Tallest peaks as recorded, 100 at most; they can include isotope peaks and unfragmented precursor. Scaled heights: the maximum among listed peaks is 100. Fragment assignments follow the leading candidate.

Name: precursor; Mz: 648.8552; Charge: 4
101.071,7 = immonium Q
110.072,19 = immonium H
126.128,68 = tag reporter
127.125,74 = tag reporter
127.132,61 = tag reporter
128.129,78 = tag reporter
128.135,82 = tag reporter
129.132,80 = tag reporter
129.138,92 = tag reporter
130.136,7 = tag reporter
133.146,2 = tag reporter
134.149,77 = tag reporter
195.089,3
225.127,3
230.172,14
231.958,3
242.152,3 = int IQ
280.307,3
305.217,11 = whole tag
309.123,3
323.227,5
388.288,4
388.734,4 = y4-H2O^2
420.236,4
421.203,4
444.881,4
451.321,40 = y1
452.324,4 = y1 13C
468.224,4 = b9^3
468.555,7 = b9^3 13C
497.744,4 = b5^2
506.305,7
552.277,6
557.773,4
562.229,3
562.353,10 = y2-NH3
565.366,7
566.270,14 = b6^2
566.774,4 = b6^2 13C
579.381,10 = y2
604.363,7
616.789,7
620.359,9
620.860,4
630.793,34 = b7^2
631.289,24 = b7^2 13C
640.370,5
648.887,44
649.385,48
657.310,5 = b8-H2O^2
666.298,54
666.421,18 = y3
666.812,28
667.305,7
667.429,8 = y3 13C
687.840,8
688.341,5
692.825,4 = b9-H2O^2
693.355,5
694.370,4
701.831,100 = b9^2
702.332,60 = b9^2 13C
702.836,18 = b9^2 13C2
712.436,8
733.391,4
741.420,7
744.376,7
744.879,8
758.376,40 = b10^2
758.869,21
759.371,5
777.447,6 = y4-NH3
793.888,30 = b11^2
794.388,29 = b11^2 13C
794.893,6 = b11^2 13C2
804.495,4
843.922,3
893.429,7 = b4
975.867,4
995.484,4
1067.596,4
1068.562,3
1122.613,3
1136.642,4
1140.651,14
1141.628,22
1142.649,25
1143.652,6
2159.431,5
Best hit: [+304.2071]-QYC[+57.0215]HTHEAALAVIQSQK[+304.2071]
Est. probability: 99%
Elemental formula: C101[13C]14H184N28[15N]4O33S; Matched intensity: 71%

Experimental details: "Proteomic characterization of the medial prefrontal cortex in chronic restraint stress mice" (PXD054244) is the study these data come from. Sample from Mus musculus. Recorded for this sample: material: medial prefrontal cortex. Protease for the digest: trypsin. MS used: Orbitrap Fusion Lumos.